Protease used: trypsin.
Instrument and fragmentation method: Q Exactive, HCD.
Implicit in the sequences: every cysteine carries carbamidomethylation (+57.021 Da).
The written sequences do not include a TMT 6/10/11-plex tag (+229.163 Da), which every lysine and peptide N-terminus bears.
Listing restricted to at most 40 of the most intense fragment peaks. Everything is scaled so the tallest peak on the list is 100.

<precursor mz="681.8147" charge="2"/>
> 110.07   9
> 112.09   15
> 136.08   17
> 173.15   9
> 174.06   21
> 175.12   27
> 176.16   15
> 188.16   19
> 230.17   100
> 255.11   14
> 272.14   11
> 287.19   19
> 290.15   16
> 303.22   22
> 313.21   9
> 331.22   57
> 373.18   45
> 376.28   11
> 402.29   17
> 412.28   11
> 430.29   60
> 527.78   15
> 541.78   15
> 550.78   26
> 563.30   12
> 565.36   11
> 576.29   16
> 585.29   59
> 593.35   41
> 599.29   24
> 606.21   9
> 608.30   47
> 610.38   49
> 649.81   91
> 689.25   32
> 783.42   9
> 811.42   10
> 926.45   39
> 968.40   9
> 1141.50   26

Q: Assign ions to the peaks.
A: {"331.22": "b1", "430.29": "b2", "593.35": "b3", "811.42": "b4", "926.45": "b5", "541.78": "b6++", "599.29": "b7++", "373.18": "y3-CH4SO", "412.28": "b2-H2O", "303.22": "a1", "402.29": "a2", "565.36": "a3", "783.42": "a4", "649.81": "precursor-CH4SO++", "112.09": "immonium R-NH3", "136.08": "immonium Y", "230.17": "whole tag"}

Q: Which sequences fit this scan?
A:
- TVYW(diox)DRDM(ox): 0.90

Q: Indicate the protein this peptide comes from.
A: Beta-2-microglobulin (B2m, P01887), residues 112 to 119.